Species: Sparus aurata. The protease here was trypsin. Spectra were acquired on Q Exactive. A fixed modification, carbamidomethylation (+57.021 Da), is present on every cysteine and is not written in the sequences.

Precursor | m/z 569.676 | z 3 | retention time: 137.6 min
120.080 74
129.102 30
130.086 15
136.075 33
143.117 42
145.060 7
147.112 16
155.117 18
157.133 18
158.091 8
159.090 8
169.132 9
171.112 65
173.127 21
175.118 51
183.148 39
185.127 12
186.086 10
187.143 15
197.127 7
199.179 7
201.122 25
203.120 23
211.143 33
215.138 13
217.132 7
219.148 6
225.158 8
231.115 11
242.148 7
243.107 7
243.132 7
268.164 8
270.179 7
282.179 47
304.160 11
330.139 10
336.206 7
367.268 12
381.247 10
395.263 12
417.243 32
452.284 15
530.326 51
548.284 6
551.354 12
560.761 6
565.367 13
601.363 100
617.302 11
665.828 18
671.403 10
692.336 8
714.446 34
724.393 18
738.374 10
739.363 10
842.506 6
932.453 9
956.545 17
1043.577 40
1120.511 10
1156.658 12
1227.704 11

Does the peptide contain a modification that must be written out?
None.

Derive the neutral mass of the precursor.
1706.006 Da, the result of (m/z minus 1.00728) times 3.

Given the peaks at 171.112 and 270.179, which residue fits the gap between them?
Gap of 99.067 observed, consistent with residue mass 99.068 for valine (V).

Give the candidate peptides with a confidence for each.
VAVPLAISGGQIAILER [near certain]

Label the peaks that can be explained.
a2 (143.12), int. SG (145.06), int. LA-CO (157.13), y1-NH3 (158.09), int. VP-CO (169.13), b2 (171.11), int. IS-CO (173.13), y1 (175.12), int. PL-CO (183.15), int. LA (185.13), int. GQ (186.09), int. VP (197.13), int. IS (201.12), int. PL (211.14), int. LE-CO (215.14), int. QI (242.15), int. GGQ (243.11), int. LE (243.13), int. AVP (268.16), b3 (270.18), int. PLA (282.18), y2 (304.16), int. SGGQ (330.14), int. AVPL (381.25), int. PLAI (395.26), y3 (417.24), y4 (530.33), b6 (551.35), y5 (601.36), y6 (714.45), y7 (842.51), y9 (956.55), y10 (1043.58), y11 (1156.66), y12 (1227.70)

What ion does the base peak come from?
m/z 601.363 represents y5, namely the last 5 residues (AILER), charge 1+.

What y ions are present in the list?
y1, y2, y3, y4, y5, y6, y7, y9, y10, y11 and y12.

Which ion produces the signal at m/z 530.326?
That's y4 at m/z 530.326, in other words the last 4 residues (ILER), charge 1+.